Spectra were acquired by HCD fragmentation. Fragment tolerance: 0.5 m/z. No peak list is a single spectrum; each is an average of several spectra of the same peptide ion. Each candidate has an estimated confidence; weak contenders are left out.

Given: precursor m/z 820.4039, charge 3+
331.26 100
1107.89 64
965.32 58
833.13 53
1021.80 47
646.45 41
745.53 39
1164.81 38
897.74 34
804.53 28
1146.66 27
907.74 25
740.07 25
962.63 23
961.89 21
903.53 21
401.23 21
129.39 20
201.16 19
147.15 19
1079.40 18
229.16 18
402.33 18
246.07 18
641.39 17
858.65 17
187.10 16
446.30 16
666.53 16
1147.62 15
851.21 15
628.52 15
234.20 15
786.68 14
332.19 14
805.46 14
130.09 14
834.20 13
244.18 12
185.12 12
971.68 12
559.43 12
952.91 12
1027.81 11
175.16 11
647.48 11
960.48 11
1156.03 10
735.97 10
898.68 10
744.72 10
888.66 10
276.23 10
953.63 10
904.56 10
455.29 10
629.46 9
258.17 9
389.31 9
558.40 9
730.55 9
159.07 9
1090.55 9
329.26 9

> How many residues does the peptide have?
22 amino acid residues.

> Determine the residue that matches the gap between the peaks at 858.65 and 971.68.
Gap: 113.03 | Match: leucine or isoleucine (L/I) | Residue mass: 113.08

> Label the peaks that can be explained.
147.15 -> y1 +K, 234.20 -> y2 +S, 331.26 -> y3 +P, 446.30 -> y4 +D, 559.43 -> y5 +L, 646.45 -> y6 +S, 745.53 -> y7 +V, 858.65 -> y8 +L, 971.68 -> y9 +L, 786.68 -> y14²⁺, 851.21 -> y15²⁺ +E, 965.32 -> y17²⁺ +DL, 1021.80 -> y18²⁺ +I, 1079.40 -> y19²⁺ +D, 1107.89 -> y20²⁺ +G, 1164.81 -> y21²⁺ +N, 246.07 -> b2 +MN, 953.63 -> y9-H2O, 229.16 -> b2-NH3, 401.23 -> b4-NH3, 735.97 -> b13-H2O²⁺, 907.74 -> y16²⁺ or b16²⁺, 647.48 -> y6+i

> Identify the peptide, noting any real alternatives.
  MNGDIDLEDRAEELLVSLDPSK	0.99

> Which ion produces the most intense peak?
The peak at m/z 331.26 is assigned to y3, which represents the last 3 residues (PSK), charge 1+.

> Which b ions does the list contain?
b2.

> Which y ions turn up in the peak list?
y1, y2, y3, y4, y5, y6, y7, y8, y9, y14, y15, y17, y18, y19, y20 and y21.